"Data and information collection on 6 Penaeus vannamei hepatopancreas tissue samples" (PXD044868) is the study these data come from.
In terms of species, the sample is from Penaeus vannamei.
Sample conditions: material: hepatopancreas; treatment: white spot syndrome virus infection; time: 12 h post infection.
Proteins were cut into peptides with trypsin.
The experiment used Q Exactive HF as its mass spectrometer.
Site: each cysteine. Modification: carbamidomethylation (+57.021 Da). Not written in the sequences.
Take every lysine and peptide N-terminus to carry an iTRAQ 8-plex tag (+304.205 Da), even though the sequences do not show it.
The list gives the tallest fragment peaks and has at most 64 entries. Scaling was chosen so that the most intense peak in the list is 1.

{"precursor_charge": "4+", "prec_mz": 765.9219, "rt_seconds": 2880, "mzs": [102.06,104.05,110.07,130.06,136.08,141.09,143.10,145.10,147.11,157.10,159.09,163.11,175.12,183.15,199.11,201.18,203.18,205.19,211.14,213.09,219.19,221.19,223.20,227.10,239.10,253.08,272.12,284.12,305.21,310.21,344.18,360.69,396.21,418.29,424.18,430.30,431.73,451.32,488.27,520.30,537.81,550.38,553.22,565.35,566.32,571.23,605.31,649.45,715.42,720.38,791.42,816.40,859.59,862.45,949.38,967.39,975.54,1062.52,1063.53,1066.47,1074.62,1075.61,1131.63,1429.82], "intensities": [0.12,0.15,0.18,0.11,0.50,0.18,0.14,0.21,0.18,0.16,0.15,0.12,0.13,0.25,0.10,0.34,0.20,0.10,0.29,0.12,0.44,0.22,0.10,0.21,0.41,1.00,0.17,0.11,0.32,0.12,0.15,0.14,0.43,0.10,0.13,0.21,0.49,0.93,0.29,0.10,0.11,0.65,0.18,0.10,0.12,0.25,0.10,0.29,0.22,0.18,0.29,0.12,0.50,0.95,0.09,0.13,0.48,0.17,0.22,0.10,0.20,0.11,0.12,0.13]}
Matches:
- SQAEAAIVGMNGVVPEGGTEPLVVK (secure, 99%)
Mods: only the fixed ones
Error: -6.6 ppm
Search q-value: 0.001
Fragment matches:
imm E: 102.06
imm M: 104.05
int(AEA): 272.12
int(PEG): 284.12
int(PLV): 310.21
y5^2+: 430.30
y1: 451.32
b2: 520.30
y2: 550.38
int(PEGGTE): 571.23
y3: 649.45
y11^2+: 715.42
b4: 720.38
b5: 791.42
y5: 859.59
b6: 862.45
b7: 975.54
b9: 1131.63
y11: 1429.82